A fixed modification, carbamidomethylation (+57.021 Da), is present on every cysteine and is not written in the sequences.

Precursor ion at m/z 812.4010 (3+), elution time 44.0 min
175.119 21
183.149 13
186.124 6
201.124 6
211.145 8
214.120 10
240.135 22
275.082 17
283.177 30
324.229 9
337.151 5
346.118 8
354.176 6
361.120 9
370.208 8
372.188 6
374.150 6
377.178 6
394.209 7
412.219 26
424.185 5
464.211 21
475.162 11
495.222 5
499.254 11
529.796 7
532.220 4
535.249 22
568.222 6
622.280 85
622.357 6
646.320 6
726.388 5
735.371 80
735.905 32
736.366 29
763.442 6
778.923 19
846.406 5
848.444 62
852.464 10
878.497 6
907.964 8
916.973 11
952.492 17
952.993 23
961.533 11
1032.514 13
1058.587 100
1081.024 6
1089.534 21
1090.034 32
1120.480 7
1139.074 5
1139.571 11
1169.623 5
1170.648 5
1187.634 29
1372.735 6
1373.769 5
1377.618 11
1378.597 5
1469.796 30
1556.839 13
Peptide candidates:
1. GTVNCAEFSPGKEPILLSASSDR (prob. 99%)
Molecular formula: C103H167N29O37S
Calculated monoisotopic mass: 2434.1798 Da
Mass error: +0.5 ppm
Matched intensity: 87%
Cleavages seen: 20 of 22
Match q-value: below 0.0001
Order taken from the database: G1-T2, S21-D22
Assigned peaks:
175.12	y1
183.15	internal PI-28
186.12	internal GK
201.12	internal TV
211.15	internal PI
214.12	internal VN
240.14	b3-18
275.08	internal NC
283.18	internal PGK
324.23	internal PIL
346.12	internal NCA
354.18	b4-18
361.12	internal CAE
370.21	internal SPGK
372.19	b4
374.15	internal VNC
377.18	y3
412.22	internal PGKE
464.21	y4
475.16	internal NCAE
529.80	y10(2+)
532.22	b5
535.25	y5
622.28	y6
622.36	internal PGKEPI
726.39	y14-18(2+)
735.37	y7
778.92	y15(2+)
848.44	y8
852.46	y16(2+)
907.96	y17-18(2+)
916.97	y17(2+)
952.49	y18(2+)
952.99	y18(2+) iso1
961.53	y9
1032.51	y19(2+)
1058.59	y10
1081.02	y20-17(2+)
1089.53	y20(2+)
1090.03	y20(2+) iso1
1120.48	b11
1139.07	y21(2+)
1139.57	y21(2+) iso1
1169.62	y11-18
1187.63	y11
1372.74	y13
1377.62	b13
1469.80	y14
1556.84	y15

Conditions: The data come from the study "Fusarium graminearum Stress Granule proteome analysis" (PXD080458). Species: Fusarium graminearum. Recorded for this sample: extract: stress granule-enriched fraction. The sample was digested using trypsin. The peptides were measured on Q Exactive.